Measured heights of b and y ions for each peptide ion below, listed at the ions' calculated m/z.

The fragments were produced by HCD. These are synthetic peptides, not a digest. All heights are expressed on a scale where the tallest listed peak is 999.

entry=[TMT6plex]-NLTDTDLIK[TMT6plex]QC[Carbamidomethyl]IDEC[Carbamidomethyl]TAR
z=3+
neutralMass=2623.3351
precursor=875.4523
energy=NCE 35
<175.119, 589> (y1),
<246.156, 110> (y2),
<344.213, 709> (b1),
<347.204, 80> (y3),
<457.297, 380> (b2),
<507.234, 290> (y4),
<558.345, 220> (b3),
<636.277, 999> (y5),
<673.372, 619> (b4),
<736.940, 250> (b9(2+)),
<751.304, 150> (y6),
<755.371, 160> (y10(2+)),
<774.419, 90> (b5),
<800.969, 140> (b10(2+)),
<811.913, 60> (y11(2+)),
<864.388, 130> (y7),
<868.455, 350> (y12(2+)),
<880.984, 100> (b11(2+)),
<889.446, 969> (b6),
<925.969, 30> (y13(2+)),
<937.526, 30> (b12(2+)),
<976.493, 190> (y14(2+)),
<995.040, 230> (b13(2+)),
<1002.531, 340> (b7),
<1024.419, 180> (y8),
<1059.561, 50> (b14(2+)),
<1084.530, 70> (y16(2+)),
<1115.615, 190> (b8),
<1141.072, 70> (y17(2+)),
<1152.477, 210> (y9),
<1190.100, 90> (b16(2+)),
<1225.619, 140> (b17(2+)),
<1509.735, 100> (y10),
<1622.819, 30> (y11)

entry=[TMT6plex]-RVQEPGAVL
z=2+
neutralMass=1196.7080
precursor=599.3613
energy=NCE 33
<132.102, 60> (y1),
<231.170, 170> (y2),
<371.724, 220> (b4(2+)),
<386.271, 40> (b1),
<420.250, 70> (b5(2+)),
<448.761, 180> (b6(2+)),
<456.282, 130> (y5),
<484.280, 999> (b7(2+)),
<485.340, 10> (b2),
<533.814, 929> (b8(2+)),
<613.398, 40> (b3),
<742.441, 150> (b4),
<896.515, 50> (b6),
<967.552, 250> (b7),
<1066.621, 50> (b8)

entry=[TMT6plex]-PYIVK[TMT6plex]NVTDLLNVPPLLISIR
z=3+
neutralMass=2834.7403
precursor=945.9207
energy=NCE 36
<175.119, 100> (y1),
<375.235, 40> (y3),
<454.800, 170> (y8(2+)),
<488.319, 40> (y4),
<490.286, 50> (b2),
<530.352, 80> (b5(2+)),
<587.373, 150> (b6(2+)),
<601.403, 30> (y5),
<603.370, 90> (b3),
<636.908, 140> (b7(2+)),
<687.431, 90> (b8(2+)),
<702.439, 60> (b4),
<744.945, 999> (b9(2+)),
<801.487, 450> (b10(2+)),
<811.540, 100> (y7),
<858.029, 280> (b11(2+)),
<908.593, 879> (y8),
<915.050, 589> (b12(2+)),
<964.585, 310> (b13(2+)),
<1007.661, 70> (y9),
<1067.662, 40> (y17(2+)),
<1117.196, 30> (y18(2+)),
<1121.704, 220> (y10),
<1173.740, 30> (b6),
<1234.788, 140> (y11),
<1331.322, 40> (b20(2+)),
<1347.872, 210> (y12),
<1462.899, 70> (y13),
<1563.947, 60> (y14)

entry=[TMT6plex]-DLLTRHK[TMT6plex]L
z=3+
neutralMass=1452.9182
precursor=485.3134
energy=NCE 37
<132.102, 80> (y1),
<313.713, 390> (y3(2+)),
<345.197, 719> (b1),
<391.764, 70> (y4(2+)),
<414.761, 549> (b5(2+)),
<442.287, 250> (y5(2+)),
<458.281, 609> (b2),
<483.290, 210> (b6(2+)),
<489.360, 909> (y2),
<498.829, 280> (y6(2+)),
<555.371, 999> (y7(2+)),
<571.365, 659> (b3),
<626.419, 729> (y3),
<672.413, 240> (b4),
<828.514, 50> (b5)

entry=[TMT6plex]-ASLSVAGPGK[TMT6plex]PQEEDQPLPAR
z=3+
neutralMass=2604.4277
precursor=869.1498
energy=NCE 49
<172.108, 180> (y3(2+)),
<175.119, 609> (y1),
<246.156, 50> (y2),
<301.207, 729> (b1),
<343.209, 320> (y3),
<388.239, 969> (b2),
<456.293, 60> (y4),
<501.323, 569> (b3),
<553.346, 220> (y5),
<588.355, 999> (b4),
<663.911, 20> (b10(2+)),
<681.404, 290> (y6),
<687.424, 250> (b5),
<712.437, 10> (b11(2+)),
<758.461, 170> (b6),
<796.431, 40> (y7),
<815.482, 120> (b7),
<925.474, 40> (y8),
<969.557, 20> (b9),
<1054.516, 20> (y9),
<1279.628, 50> (y11)

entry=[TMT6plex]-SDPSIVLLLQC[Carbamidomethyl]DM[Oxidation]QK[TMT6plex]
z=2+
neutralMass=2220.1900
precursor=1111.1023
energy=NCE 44
<317.202, 150> (b1),
<376.276, 170> (y1),
<432.229, 999> (b2),
<504.334, 100> (y2),
<529.282, 20> (b3),
<616.314, 240> (b4),
<651.370, 20> (y3),
<729.398, 240> (b5),
<828.466, 260> (b6),
<941.551, 190> (b7),
<1054.635, 80> (b8),
<1167.719, 30> (b9)